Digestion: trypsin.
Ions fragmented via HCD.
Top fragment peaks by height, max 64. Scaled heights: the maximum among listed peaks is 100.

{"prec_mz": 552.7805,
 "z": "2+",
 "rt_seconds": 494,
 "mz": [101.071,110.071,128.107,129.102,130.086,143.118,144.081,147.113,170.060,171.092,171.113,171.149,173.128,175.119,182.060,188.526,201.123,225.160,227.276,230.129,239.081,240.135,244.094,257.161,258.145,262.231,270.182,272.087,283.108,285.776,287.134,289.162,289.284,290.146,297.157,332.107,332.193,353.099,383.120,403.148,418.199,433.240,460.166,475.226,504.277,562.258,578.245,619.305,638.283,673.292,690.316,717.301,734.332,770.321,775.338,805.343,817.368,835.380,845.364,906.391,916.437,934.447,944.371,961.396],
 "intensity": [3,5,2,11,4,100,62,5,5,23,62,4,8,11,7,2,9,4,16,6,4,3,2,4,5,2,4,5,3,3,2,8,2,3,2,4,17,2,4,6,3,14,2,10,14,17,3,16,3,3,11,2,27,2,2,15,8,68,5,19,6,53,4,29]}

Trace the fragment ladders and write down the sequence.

A neutral mass of 1103.546 Da follows from the precursor at m/z 552.7805 with charge 2+.

Series: y; read from: C-terminus; start: water plus a proton (19.018):
y1 147.113: +128.095 = K
y3 332.193: +185.080 = a gap (could be A + N, or G + Q, in either order)
y4 433.240: +101.047 = T
y5 504.277: +71.037 = A
y6 619.305: +115.028 = D
y7 734.332: +115.027 = D
y8 835.380: +101.048 = T
y9 934.447: +99.067 = V
Step from the last y ion to MH+: 170.11 = a gap (could be A + V, or G + L/I, in either order)

From a start of one proton (1.007), the b ions read from the N-terminal end:
b2 171.113: +170.106 = a gap (could be A + V, or G + L/I, in either order)
b3 270.182: +99.069 = V

That gives <gap 170.106>VTDDAT<gap 185.080>K; these steps do not settle the rest.

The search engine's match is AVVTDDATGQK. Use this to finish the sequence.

The gap of 170.106 is AV, calculated 170.106.
The gap of 185.080 is GQ, calculated 185.080.
Peptide mass: 1103.546 Da (calculated).

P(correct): 0.99
Assigned peaks:
101.071 imm Q
129.102 y1-H2O+
130.086 y1-NH3+
143.118 a2+
147.113 y1+
171.113 b2+
173.128 internal-VT-CO
201.123 internal-VT
257.161 y2-H2O+
258.145 y2-NH3+
270.182 b3+
287.134 internal-TGQ
332.107 internal-TDD
332.193 y3+
403.148 internal-TDDA
433.240 y4+
504.277 y5+
619.305 y6+
717.301 y7-NH3+
734.332 y7+
817.368 y8-H2O+
835.380 y8+
916.437 y9-H2O+
934.447 y9+